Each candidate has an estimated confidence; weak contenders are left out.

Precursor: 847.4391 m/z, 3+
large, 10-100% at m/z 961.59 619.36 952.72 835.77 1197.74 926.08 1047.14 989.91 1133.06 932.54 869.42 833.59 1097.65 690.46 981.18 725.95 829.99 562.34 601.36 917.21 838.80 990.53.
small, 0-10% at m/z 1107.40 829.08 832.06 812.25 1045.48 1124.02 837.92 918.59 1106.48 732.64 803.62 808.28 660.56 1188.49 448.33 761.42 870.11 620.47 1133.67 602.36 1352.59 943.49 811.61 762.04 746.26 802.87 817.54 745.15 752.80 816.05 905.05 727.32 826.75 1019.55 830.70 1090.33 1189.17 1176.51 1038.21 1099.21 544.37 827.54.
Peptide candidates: {"QAQTQAGTHTVTIIATDIAGNTAEK": "very high, 99%"}
Mods: none
Chemical formula: C106H178N32O40
Intensity explained: 61%
Cleavages seen: 11 of 24
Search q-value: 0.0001
Neutral mass: 2539.295 Da
Residues the ladder does not order: Q1-Q3, T4-I14, D17-I18
Peak labels: y4+ (448.33); y5+ (562.34); y6+ (619.36); y7+ (690.46); y9+ (918.59); y10+ (1019.55); y22++ (1107.40); b14++ (725.95); b15++ (761.42); b16++ (812.25); b18++ (926.08); b19++ (961.59); b20++ (989.91); b21++ (1047.14); b22++ (1097.65); b23++ (1133.06); b24++ (1197.74); y5-H2O+ (544.37); y6-H2O+ (601.36); b18-H2O++ (917.21); b19-H2O++ (952.72); b20-H2O++ (981.18); y6+ 13C (620.47)

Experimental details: Species in the dataset: Bathymodiolus thermophilus and Bathymodiolus azoricus. Sample details: material: gill tissue. Digestion protease: trypsin. Fragments were measured at unit resolution, so match them within 0.5 m/z.